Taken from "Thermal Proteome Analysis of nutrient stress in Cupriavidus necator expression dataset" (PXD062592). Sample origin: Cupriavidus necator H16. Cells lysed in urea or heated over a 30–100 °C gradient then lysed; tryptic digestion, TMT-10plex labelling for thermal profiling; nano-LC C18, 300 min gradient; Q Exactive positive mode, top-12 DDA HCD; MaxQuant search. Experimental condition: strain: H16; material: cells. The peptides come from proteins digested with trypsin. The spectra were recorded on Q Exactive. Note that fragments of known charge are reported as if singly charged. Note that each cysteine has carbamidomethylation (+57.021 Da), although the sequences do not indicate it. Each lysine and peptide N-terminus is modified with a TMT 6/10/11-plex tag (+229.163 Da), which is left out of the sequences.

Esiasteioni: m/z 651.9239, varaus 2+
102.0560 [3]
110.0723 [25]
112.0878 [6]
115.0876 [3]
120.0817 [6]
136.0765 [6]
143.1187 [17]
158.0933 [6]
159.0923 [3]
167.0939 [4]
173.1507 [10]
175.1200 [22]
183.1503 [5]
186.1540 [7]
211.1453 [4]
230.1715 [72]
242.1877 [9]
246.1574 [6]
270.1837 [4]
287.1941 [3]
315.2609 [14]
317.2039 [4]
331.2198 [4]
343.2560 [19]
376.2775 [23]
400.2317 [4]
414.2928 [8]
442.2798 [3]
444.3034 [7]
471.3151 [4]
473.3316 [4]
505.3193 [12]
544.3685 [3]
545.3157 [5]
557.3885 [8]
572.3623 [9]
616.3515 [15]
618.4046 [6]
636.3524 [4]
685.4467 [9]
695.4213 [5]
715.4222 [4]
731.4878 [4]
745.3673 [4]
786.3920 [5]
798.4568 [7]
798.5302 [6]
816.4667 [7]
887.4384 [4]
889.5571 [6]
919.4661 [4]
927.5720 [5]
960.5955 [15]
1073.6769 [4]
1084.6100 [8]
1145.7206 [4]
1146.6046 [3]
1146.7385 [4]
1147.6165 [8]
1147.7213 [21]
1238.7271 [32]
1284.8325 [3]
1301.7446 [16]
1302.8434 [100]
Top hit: IAGTLIEK [99%]
PTMs: only the fixed ones
Chemical formula: C54[13C]8H109N11[15N]2O16
Calculated monoisotopic mass: 1301.8324 Da
Matched intensity: 48%
Backbone bonds with an ion: 7 of 7
Residues the ladder does not order: none
Ions assigned: 376.2775 y1, 505.3193 y2, 618.4046 y3, 731.4878 y4, 889.5571 y6, 960.5955 y7, 343.2560 b1, 414.2928 b2, 471.3151 b3, 572.3623 b4, 685.4467 b5, 798.5302 b6, 927.5720 b7, 315.2609 a1, 544.3685 a4, 1302.8434 precursor, 102.0560 imm(E), 230.1715 tag ion